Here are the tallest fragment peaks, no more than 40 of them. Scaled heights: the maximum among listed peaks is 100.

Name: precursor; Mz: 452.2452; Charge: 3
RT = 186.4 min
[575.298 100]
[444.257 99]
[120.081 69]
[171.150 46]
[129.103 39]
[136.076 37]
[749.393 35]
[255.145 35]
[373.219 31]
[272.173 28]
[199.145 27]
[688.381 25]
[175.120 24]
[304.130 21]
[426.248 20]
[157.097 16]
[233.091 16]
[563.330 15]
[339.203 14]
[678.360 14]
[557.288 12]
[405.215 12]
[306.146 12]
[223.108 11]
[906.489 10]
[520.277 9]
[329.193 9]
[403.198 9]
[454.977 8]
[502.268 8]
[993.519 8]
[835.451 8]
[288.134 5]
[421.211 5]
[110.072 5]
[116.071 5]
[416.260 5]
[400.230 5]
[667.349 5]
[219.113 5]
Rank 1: VVYSAFLMATPR, probability 99%
Molecular formula: C63H99N15O16S
Theoretical neutral mass: 1353.7115 Da
Protein match: 116 kDa U5 small nuclear ribonucleoprotein component (EFTUD2, Q15029)
Protein positions: 815-826
Precursor neutral mass: 1353.714 Da
Order not shown by the fragments: none
Annotated peaks:
| m/z | ion |
|---|---|
| 175.120 | y_1 +R |
| 272.173 | y_2 +P |
| 373.219 | y_3 +T |
| 444.257 | y_4 +A |
| 575.298 | y_5 +M |
| 688.381 | y_6 +L |
| 835.451 | y_7 +F |
| 906.489 | y_8 +A |
| 993.519 | y_9 +S |
| 199.145 | b_2 +VV |
| 520.277 | b_5 +YSA |
| 667.349 | b_6 +F |
| 255.145 | y_2-NH3 |
| 426.248 | y_4-H2O |
| 557.288 | y_5-H2O |
| 502.268 | b_5-H2O |
| 171.150 | a_2 |
| 219.113 | int AF |
| 288.134 | int SAF-H2O |
| 306.146 | int SAF |
| 421.211 | int VYSA |
| 120.081 | imm F |
| 136.076 | imm Y |

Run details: Sample from Homo sapiens. Sample conditions: strain: HEK293T; material: cells; method: Q Exactive, data-dependent MS/MS. Proteins were proteolysed with trypsin. MS/MS fragmentation: HCD.